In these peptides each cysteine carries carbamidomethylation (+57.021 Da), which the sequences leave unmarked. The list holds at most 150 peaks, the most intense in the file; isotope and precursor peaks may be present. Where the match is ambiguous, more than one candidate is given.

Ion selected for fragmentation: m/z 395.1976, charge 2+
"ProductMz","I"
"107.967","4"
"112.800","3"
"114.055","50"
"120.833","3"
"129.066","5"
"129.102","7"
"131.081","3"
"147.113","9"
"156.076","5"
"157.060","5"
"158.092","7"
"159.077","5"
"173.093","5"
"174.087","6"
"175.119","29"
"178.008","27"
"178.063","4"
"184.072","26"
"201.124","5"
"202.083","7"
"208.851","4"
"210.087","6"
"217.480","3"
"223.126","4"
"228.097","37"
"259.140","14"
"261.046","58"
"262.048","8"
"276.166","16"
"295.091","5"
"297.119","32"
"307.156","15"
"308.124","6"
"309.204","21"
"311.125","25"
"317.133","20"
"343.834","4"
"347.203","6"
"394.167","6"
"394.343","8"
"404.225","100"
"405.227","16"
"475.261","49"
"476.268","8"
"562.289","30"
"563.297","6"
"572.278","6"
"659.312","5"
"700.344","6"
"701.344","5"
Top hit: [+42.0106]-ANSAGATR (99%)
Intensity explained: 63%; Backbone bonds with an ion: 7 of 7; Residues the ladder does not order: none
Assigned peaks:
114.055  b1
129.066  int(AG)
131.081  int(SA-CO)
158.092  y1-NH3
159.077  int(SA)
173.093  int(AT)
174.087  int(NS-CO)
175.119  y1
184.072  int(NS-H2O)
202.083  int(NS)
210.087  b2-H2O
228.097  b2
259.140  y2-NH3
276.166  y2
297.119  b3-H2O
347.203  y3
404.225  y4
405.227  y4 isotope
475.261  y5
476.268  y5 isotope
562.289  y6
563.297  y6 isotope
659.312  y7-NH3

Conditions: Sample organism: Homo sapiens. enzyme=trypsin. The fragmentation method was HCD.